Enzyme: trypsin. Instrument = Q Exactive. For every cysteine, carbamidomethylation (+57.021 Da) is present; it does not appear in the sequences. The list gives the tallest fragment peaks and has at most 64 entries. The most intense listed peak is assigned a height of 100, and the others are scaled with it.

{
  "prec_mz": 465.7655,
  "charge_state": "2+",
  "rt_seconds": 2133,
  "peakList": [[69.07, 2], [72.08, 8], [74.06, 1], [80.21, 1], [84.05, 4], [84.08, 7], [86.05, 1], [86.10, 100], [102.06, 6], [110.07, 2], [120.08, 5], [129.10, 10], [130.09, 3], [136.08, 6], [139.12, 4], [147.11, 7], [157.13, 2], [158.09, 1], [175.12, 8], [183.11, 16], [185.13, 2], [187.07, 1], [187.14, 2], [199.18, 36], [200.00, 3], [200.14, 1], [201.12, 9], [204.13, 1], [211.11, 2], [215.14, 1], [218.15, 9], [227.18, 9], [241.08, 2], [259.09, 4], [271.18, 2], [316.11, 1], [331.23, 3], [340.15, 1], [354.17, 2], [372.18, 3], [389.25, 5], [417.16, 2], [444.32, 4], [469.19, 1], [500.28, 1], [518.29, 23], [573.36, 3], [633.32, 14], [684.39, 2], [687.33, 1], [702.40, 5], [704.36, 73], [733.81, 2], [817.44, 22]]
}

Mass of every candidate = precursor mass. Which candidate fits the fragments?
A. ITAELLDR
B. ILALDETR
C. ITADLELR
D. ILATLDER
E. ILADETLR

Choice E (ILADETLR). Matched ions (b and y): 3 for A, 5 for B, 3 for C, 5 for D and 7 for E.

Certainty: confident
Matched peaks: 86.10 [imm L/I] | 704.36 [y6] | 199.18 [a2] | 518.29 [y4] | 817.44 [y7] | 633.32 [y5] | 227.18 [b2] | 175.12 [y1] | 102.06 [imm E] | 389.25 [y3] | 84.05 [imm E-H2O] | 157.13 [int LA-CO] | 185.13 [int LA] | 187.14 [int TL-CO] | 271.18 [y2-NH3] | 417.16 [int ADET] | 316.11 [int ADE] | 687.33 [y6-NH3] | 187.07 [int AD] | 215.14 [int TL] | 158.09 [y1-NH3] | 500.28 [y4-H2O] | 74.06 [imm T]
Likely also present: EVEELIAK (2+, m/z 465.76): 147.11 [y1] | 218.15 [y2] | 331.23 [y3] | 444.32 [y4] | 573.36 [y5] | 702.40 [y6]